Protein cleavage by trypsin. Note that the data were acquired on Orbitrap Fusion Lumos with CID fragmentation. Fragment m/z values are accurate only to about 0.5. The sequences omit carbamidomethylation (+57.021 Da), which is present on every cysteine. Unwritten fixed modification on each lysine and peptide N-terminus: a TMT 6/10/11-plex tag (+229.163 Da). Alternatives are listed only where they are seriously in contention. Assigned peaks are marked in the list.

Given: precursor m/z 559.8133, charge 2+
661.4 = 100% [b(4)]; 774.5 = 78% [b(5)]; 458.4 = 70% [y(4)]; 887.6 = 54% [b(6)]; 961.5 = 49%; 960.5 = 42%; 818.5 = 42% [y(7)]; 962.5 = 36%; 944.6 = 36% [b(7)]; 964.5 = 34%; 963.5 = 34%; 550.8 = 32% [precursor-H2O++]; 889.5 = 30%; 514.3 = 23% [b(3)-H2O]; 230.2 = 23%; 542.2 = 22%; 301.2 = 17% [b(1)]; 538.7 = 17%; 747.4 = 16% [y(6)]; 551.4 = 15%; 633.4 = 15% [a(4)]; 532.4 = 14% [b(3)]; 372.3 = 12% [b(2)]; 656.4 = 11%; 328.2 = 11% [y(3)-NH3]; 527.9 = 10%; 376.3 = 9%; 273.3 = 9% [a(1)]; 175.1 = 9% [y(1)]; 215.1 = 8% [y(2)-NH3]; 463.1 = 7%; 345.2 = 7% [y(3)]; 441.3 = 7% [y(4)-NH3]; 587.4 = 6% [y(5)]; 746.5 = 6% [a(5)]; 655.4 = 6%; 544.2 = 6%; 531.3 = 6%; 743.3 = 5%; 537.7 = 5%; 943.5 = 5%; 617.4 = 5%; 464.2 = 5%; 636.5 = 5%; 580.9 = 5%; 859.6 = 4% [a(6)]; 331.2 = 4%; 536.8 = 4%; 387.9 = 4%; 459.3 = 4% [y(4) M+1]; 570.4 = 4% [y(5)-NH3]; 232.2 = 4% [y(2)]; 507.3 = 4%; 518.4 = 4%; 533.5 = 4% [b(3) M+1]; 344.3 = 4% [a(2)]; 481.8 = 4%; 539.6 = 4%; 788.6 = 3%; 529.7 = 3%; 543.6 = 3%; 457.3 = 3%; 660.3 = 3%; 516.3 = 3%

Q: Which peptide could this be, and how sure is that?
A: AACELLGR (0.99)